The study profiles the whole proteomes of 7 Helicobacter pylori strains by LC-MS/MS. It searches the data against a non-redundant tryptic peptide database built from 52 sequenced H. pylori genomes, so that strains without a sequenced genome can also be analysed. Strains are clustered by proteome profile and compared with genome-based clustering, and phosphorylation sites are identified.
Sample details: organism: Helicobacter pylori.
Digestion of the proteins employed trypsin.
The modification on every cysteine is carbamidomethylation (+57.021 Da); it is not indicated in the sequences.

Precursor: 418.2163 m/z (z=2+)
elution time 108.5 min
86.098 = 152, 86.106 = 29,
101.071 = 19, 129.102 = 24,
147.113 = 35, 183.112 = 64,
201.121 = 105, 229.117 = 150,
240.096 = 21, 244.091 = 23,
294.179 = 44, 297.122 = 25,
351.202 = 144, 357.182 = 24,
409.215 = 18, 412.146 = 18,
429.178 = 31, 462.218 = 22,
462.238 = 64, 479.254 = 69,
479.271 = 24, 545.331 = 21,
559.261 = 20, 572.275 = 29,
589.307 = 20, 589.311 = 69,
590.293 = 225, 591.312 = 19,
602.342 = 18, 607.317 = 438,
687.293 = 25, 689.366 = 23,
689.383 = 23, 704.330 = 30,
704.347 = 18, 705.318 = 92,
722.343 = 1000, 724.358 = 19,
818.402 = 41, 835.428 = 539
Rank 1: LDQQGFK (prob. 99%)
PTMs: none
Calculated monoisotopic mass: 834.4236 Da
Intensity explained: 85%
Bond coverage: 6 of 6
Neutral mass: 834.418 Da
Order not fixed by the main ion series: none
Marked peaks: L/I immonium 86.098 | Q immonium 101.071 | y1-H2O+ 129.102 | y1+ 147.113 | a2+ 201.121 | b2+ 229.117 | DQ internal 244.091 | y2+ 294.179 | y3+ 351.202 | b3+ 357.182 | precursor-H2O++ 409.215 | y4-NH3+ 462.238 | y4+ 479.254 | y5-NH3+ 590.293 | y5+ 607.317 | y6-H2O+ 704.330 | y6-NH3+ 705.318 | y6+ 722.343 | precursor+ 835.428